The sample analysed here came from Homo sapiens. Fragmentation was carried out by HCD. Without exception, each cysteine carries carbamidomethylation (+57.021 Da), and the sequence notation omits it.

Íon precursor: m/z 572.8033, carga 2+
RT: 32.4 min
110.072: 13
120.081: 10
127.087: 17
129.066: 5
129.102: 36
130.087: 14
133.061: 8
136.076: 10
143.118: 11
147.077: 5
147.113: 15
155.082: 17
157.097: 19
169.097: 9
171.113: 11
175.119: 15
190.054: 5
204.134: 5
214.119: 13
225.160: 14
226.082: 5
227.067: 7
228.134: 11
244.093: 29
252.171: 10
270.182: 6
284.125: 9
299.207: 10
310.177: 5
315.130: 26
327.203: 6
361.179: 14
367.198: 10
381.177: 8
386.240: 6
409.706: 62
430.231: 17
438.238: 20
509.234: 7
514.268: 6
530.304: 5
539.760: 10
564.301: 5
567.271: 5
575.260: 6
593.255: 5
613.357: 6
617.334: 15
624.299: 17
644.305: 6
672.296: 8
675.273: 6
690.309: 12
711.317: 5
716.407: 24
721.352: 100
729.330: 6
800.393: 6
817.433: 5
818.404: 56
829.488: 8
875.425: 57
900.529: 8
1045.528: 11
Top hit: VGLGPPGEAGYK
Conf.: secure, 99%
Monoisotopic mass: 1143.5924 Da
Bonds covered: 10 of 11
Protein match: Interleukin-4 receptor subunit alpha (IL4R, P24394)
Position in protein: 593-604
Measured neutral mass: 1143.592 Da
Fragment assignments: 127.087 int(GP-CO) | 129.066 int(AG) | 129.102 a2 | 130.087 y1-NH3 | 136.076 imm. Y | 143.118 int(GL-CO) | 147.113 y1 | 155.082 int(GP) | 157.097 b2 | 171.113 int(GL) | 228.134 int(GLG) | 252.171 b3-H2O | 270.182 b3 | 284.125 int(PGE) | 299.207 a4 | 310.177 y2 | 315.130 int(GEAG) | 327.203 b4 | 361.179 y7++ | 367.198 y3 | 381.177 int(PPGE) | 409.706 y8++ | 438.238 y4 | 509.234 int(PPGEAG) | 514.268 y11-H2O++ | 624.299 y6 | 721.352 y7 | 800.393 y8-H2O | 818.404 y8 | 875.425 y9 | 1045.528 y11